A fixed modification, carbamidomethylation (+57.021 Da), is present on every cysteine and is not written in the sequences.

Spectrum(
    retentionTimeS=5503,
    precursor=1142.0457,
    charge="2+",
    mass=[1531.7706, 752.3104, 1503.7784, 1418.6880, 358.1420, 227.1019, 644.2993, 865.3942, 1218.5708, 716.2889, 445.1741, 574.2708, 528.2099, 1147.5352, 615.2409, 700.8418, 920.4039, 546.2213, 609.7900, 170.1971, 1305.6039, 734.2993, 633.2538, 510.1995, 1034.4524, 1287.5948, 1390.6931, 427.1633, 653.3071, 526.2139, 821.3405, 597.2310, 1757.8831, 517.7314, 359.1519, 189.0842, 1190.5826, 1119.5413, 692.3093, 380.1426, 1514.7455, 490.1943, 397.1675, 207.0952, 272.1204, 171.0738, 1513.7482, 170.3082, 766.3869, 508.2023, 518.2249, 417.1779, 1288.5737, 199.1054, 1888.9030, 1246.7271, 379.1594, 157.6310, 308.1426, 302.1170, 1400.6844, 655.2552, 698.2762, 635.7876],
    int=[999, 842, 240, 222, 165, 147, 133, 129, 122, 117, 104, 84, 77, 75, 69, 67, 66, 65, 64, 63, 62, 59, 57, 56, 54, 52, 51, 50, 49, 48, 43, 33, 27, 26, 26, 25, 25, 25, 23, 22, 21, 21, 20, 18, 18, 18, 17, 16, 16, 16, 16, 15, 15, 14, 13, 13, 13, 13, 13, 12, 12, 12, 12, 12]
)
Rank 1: RYENEEVNLASLIPEMSTST [99%]
PTMs: none | Molecular formula: C96H155N25O37S | Monoisotopic mass: 2282.0736 Da | Explained intensity: 83% | Backbone bonds with an ion: 13 of 19
Assignments:
1531.77,b13
752.31,y7
1503.78,a13
1418.69,b12
358.14,int PEM
227.10,int PE
644.30,b11-H2O++
865.39,y8
1218.57,b10
445.17,int PEMS
1147.54,b9
700.84,b12-H2O++
920.40,b7
546.22,int PEMST
609.79,b10++
1305.60,b11
734.30,y7-H2O
633.25,int PEMSTS
1034.45,b8
1287.59,b11-H2O
1390.69,a12
653.31,b11++
526.21,y5
821.34,b6
189.08,y2-H2O
1190.58,a10
1119.54,a9
1514.75,b13-NH3
207.10,y2
1513.75,b13-H2O
766.39,b13++
508.20,y5-H2O
1288.57,b11-NH3
199.11,int PE-CO
1888.90,b16
308.14,y3
1400.68,b12-H2O
655.26,y6

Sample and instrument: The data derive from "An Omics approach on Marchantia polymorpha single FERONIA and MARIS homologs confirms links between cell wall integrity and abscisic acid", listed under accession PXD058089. Material from Marchantia polymorpha was analysed. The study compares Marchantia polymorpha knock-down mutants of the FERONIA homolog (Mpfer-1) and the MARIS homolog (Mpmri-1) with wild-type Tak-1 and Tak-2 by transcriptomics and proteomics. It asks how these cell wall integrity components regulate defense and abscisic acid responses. Sample conditions: run type: fraction series; material: thallus with rhizoids; pooled conditions: Tak-1, Tak-2, Mpfer-1, Mpmri-1; extract: strong cation exchange fractionation; fraction: SCX fraction 8. Proteins were digested with trypsin. How were the spectra acquired? On Q Exactive Plus, using HCD.